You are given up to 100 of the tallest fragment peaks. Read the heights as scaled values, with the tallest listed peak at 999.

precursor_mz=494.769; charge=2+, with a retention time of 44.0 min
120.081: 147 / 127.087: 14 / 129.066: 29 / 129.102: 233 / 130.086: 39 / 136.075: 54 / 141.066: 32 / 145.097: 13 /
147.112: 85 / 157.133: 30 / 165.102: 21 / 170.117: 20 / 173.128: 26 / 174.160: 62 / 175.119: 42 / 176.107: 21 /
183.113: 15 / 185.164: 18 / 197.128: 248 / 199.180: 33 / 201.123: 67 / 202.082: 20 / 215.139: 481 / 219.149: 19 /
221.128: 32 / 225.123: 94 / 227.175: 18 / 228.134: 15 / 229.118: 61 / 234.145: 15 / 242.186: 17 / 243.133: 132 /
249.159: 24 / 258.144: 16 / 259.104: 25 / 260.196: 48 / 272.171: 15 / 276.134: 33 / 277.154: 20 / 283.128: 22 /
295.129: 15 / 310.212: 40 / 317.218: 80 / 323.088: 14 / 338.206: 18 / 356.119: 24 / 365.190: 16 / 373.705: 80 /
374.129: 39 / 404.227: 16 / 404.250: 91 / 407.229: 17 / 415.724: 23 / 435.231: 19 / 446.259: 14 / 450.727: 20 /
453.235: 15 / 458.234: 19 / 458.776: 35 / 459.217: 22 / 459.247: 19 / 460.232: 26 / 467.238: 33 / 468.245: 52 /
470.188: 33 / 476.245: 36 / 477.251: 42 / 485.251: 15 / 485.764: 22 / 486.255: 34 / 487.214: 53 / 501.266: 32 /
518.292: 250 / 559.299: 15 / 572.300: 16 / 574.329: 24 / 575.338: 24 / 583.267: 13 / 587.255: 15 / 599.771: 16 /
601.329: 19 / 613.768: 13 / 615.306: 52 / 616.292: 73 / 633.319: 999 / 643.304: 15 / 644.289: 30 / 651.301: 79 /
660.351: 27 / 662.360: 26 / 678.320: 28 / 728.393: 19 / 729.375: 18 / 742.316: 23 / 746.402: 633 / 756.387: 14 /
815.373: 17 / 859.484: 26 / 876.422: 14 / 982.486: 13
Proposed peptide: ELIDNSGLK (0.99)
Elemental formula: C42H73N11O16
Theoretical neutral mass: 987.5237 Da
Share of listed intensity explained: 66%
Backbone bonds with an ion: 8 of 8
Protein: Succinate--CoA ligase [ADP-forming] subunit beta, mitochondrial (LSC2, A0A1D8PTB5)
Protein's organism: Candida albicans
Stretches of unproven order: none
Interpreted peaks:
633.319 y6
746.402 y7
215.139 a2
518.292 y5
129.102 y1-18
243.133 b2
225.123 b2-18
404.250 y4
147.112 y1
373.705 y7(2+)
317.218 y3
616.292 y6-17
201.123 int ID-28
229.118 int ID
615.306 y6-18
260.196 y2
374.129 int DNSG
130.086 y1-17
486.255 p-17(2+)
199.180 int LI-28
501.266 y5-17
859.484 y8
259.104 int NSG
485.764 p-18(2+)
202.082 int NS
728.393 y7-18
227.175 int LI
338.206 b3-18
729.375 y7-17
242.186 y2-18
365.190 y7-17(2+)
258.144 int SGL
453.235 b4-18

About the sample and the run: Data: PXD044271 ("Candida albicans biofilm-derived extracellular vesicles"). The origin of the sample is Candida albicans. Biofilm EVs (20 µg protein) lysed in SDS with sonication, TCA precipitated, SP3 bead cleanup, DTT/IAA, Trypsin/Lys-C digestion; nanoLC (PepMap C18) coupled to Q Exactive, data-dependent MS/MS, Mascot search against Swiss-Prot Fungi. Sample conditions: strain: SC5314; material: biofilm-derived extracellular vesicles; medium: RPMI 1640 with HEPES; time: 48 h biofilm growth. Enzyme used for proteolysis: trypsin. Acquisition was done on Q Exactive HF.